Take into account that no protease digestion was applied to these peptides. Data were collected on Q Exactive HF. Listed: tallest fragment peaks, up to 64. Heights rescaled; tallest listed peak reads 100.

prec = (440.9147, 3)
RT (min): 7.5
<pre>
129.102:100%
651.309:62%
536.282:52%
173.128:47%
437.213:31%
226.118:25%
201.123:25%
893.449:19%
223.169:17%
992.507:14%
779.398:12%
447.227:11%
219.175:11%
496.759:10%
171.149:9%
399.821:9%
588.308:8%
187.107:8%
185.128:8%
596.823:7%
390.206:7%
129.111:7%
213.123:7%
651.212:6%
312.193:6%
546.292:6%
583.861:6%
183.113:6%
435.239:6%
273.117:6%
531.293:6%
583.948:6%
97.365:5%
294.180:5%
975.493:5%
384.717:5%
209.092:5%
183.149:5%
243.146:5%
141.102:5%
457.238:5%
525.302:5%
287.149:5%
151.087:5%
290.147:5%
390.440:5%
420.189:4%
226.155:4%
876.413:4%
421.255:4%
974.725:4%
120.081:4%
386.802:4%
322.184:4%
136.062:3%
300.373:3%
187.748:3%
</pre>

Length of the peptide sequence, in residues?
It has 11 residues.

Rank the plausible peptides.
KTVVNKDVFRD
Posterior probability: 99%

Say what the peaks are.
ion	m/z
imm. F	120.08
internal TV-CO	173.13
internal TV-H2O	183.11
internal TV	201.12
b2-NH3	213.12
internal NK	243.15
y2-NH3	273.12
y2	290.15
b3-NH3	312.19
b7-NH3++	384.72
y6++	390.21
y3-NH3	420.19
p-NH3+++	435.24
y3	437.21
y7++	447.23
internal VNKD	457.24
y8++	496.76
b5-NH3	525.30
y4	536.28
y9++	546.29
y10-NH3++	588.31
y10++	596.82
y5	651.31
y6	779.40
y7-NH3	876.41
y7	893.45
y8-NH3	975.49
y8	992.51